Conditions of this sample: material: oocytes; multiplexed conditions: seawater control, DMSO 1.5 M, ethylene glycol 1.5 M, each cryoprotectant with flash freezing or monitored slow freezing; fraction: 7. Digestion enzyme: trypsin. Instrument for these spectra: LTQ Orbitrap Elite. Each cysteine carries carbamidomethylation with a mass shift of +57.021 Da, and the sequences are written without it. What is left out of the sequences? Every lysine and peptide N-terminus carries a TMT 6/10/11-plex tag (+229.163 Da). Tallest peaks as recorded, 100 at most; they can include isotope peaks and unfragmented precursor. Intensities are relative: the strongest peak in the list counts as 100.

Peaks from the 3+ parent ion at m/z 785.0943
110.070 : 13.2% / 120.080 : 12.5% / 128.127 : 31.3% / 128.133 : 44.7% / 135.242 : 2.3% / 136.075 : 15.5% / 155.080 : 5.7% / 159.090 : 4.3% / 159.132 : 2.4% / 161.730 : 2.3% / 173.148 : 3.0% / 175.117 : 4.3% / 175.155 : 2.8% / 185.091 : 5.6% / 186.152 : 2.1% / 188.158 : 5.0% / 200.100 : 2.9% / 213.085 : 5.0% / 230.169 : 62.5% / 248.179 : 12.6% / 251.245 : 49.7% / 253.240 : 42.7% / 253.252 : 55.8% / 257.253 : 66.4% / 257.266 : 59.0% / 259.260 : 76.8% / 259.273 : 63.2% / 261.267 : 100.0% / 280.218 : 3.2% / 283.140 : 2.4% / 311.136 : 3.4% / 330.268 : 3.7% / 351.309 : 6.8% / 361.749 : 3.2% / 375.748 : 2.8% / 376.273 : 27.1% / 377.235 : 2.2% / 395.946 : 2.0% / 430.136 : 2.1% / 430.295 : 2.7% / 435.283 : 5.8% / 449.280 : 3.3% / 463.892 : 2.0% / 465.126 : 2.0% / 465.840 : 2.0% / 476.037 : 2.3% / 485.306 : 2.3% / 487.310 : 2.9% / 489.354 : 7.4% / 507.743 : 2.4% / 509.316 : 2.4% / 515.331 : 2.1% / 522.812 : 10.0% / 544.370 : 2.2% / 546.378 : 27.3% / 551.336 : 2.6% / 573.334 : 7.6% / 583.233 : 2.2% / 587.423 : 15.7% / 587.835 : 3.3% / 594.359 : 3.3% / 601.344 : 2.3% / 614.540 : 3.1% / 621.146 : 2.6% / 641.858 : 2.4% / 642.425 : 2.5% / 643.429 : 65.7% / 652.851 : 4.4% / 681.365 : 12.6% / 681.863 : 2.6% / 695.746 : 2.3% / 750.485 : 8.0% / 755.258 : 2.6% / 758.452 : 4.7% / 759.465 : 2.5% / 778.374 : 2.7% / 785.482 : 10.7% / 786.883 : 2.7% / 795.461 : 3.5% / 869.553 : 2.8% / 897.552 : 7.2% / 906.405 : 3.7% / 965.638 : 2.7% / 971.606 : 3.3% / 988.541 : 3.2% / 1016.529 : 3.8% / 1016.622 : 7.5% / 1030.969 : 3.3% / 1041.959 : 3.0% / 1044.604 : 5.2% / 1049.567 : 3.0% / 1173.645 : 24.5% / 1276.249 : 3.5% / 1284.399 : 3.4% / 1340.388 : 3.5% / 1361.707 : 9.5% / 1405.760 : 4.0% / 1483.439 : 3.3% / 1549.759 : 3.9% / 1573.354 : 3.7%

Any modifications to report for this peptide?
None to report.

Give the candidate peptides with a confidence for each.
KYFFEMGAYDPGLK - confident

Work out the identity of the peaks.
120.080,F immonium
128.127,reporter ion
128.133,reporter ion
136.075,Y immonium
230.169,whole tag
375.748,b2++
376.273,y1
449.280,b3++
489.354,y2
522.812,b4++
546.378,y3
587.423,b1
643.429,y4
652.851,b6++
681.365,b7++
681.863,b7++ 13C
750.485,b2
758.452,y5
869.553,a3
897.552,b3
1049.567,y8
1361.707,b7

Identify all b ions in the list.
b1, b2, b3, b4, b6 and b7.